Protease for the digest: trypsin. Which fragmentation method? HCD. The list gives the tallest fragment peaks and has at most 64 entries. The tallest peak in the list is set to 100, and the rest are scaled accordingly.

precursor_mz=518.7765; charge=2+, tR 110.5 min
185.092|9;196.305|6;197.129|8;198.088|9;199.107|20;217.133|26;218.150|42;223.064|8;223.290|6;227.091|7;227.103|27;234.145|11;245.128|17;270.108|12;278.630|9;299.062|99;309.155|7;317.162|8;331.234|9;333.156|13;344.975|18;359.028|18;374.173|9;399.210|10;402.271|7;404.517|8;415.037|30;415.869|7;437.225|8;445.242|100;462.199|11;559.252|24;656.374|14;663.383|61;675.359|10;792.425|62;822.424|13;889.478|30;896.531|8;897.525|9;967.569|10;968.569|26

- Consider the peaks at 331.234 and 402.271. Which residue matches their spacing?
  The spacing comes out at 71.037. That corresponds to alanine (A), residue mass 71.037.

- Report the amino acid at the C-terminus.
  Lysine, i.e. K.

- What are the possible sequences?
  FPEFNAIAK
Posterior probability: 0.99
Other candidates: n/a

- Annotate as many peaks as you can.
    199.107 int. PE-CO
  217.133 a2
  218.150 y2
  227.103 int. PE
  245.128 b2
  331.234 y3
  333.156 int. FNA
  374.173 b3
  402.271 y4
  445.242 y8^2+
  462.199 int. EFNA
  559.252 int. PEFNA
  663.383 y6
  792.425 y7
  889.478 y8

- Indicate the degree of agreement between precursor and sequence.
  From the calculated m/z, 518.7767, an error of -0.5 ppm follows.